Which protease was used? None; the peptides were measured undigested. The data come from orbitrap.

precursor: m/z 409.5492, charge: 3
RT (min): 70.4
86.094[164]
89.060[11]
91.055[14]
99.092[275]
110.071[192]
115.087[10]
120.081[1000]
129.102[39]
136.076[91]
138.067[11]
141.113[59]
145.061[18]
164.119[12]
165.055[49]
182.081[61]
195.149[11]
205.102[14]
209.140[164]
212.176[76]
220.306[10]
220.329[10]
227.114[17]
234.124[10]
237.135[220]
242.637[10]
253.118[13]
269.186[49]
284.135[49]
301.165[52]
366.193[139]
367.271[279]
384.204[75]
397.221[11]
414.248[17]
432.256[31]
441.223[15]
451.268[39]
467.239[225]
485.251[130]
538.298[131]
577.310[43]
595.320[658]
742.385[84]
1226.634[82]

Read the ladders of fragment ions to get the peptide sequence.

Precursor neutral mass is 1225.626 Da (m/z 409.5492, charge state 3+).

From the C-terminus, the y series, with water plus one proton (19.018) as its origin:
y1 182.081: +163.063 = Y
y3 451.268: +269.187 = tentatively L/I + R, order unknown
y4 538.298: +87.030 = S
y5 595.320: +57.022 = G
y6 742.385: +147.065 = F
Beyond the last y ion, up to the whole peptide (MH+): 484.25 = residues left unassigned

b ions read from the N-terminal end; the starting point is a proton (1.007):
b2 237.135: +236.128 = tentatively H + V, order unknown
b3 384.204: +147.069 = F
b4 485.251: +101.047 = T

From these steps alone: [236.128]FTFGS[269.187]Y.

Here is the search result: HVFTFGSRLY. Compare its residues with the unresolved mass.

- HV: calculated 236.127, observed 236.128
- RL: calculated 269.185, observed 269.187
Peptide mass: 1225.624 Da (calculated).

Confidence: high
Interpreted peaks:
- imm(F), 120.08
- y5, 595.32
- b4-H2O, 467.24
- b2, 237.14
- imm(H), 110.07
- imm(L/I), 86.09
- a2, 209.14
- b3-H2O, 366.19
- y4, 538.30
- b4, 485.25
- imm(Y), 136.08
- y6, 742.39
- parent, 1226.63
- b3, 384.20
- y1, 182.08
- int GSR, 301.17
- y5-H2O, 577.31
- y3, 451.27
- int GS, 145.06
- int GSRL, 414.25
- b4-H2O²⁺, 234.12